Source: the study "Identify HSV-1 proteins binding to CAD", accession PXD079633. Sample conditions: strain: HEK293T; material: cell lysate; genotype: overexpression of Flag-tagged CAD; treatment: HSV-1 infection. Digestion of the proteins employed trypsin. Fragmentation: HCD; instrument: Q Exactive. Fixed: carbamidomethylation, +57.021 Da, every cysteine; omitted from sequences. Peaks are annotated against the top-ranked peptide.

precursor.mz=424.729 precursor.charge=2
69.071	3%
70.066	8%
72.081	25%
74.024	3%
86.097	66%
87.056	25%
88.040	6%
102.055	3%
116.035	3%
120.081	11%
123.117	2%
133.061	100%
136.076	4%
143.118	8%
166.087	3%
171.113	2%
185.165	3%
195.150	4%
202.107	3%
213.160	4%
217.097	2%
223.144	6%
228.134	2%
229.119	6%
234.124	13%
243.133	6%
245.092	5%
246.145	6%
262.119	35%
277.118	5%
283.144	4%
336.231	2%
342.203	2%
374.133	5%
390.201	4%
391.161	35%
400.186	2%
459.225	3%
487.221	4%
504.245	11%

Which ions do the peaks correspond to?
[(133.061, "y1"), (246.145, "y2"), (262.119, "b2"), (391.161, "b3"), (504.245, "b4"), (116.035, "y1-17"), (228.134, "y2-18"), (229.119, "y2-17"), (245.092, "b2-17"), (374.133, "b3-17"), (487.221, "b4-17"), (87.056, "a1"), (234.124, "a2"), (185.165, "internal LV-28"), (213.160, "internal LV"), (243.133, "internal EL"), (277.118, "internal FE"), (342.203, "internal ELV"), (390.201, "internal FEL"), (72.081, "immonium V"), (86.097, "immonium L/I"), (102.055, "immonium E"), (120.081, "immonium F")]

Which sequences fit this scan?
NFELVIN
P(correct): 95%

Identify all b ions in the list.
b2, b3 and b4.

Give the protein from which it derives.
Multifunctional protein CAD (CAD, P27708), residues 1388 to 1394.

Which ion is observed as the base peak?
The ion y1 accounts for m/z 133.061: the last residue (N), charge 1+.